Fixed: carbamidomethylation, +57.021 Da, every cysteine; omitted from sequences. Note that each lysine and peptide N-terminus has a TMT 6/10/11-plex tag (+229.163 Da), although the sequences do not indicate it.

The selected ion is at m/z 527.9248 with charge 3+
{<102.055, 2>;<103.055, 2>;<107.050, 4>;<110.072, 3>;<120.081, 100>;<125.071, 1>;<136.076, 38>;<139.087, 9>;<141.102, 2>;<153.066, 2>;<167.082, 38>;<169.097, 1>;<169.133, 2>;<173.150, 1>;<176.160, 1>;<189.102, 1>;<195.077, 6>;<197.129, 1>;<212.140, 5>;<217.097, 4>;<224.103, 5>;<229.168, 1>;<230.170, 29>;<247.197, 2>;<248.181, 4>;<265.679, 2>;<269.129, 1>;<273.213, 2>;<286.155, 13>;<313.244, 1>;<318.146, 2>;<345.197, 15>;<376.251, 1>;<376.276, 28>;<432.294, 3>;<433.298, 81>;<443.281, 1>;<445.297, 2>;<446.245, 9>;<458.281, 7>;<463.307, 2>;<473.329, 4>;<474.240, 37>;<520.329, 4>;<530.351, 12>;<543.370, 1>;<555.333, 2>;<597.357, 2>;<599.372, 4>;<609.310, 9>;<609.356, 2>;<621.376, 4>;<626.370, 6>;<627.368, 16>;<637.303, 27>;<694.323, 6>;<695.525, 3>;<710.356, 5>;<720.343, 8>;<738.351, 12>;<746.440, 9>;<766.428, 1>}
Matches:
1. DEYTFS[+79.9663]PGK (prob. 99%)
Chemical formula: C63[13C]8H107N12[15N]2O24P
Bonds covered: 7 of 8
Source protein: DNA topoisomerase 2-beta (TOP2B, Q02880)
Location: 1419-1427
Taxon: Homo sapiens
Order not fixed by the main ion series: F5-S6
Identified fragments:
immonium E	102.055
immonium F	120.081
immonium Y	136.076
intact tag	230.170
y3^2	265.679
b1	345.197
y1	376.276
y2	433.298
a2	446.245
b2	474.240
y3	530.351
y4-H3PO4	599.372
a3	609.310
b3	637.303
a4	710.356
b4-H2O	720.343
b4	738.351
y5-H3PO4	746.440

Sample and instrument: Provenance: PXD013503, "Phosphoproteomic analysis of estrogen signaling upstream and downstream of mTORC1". The sample analysed here came from Homo sapiens. Cells digested with trypsin, TMT-labelled, phosphopeptide-enriched and fractionated; LC-MS/MS on a Q Exactive. Sample details: strain: MCF-7; material: cells; mixed conditions: estrogen; estrogen plus rapamycin. Spectrometer: Q Exactive.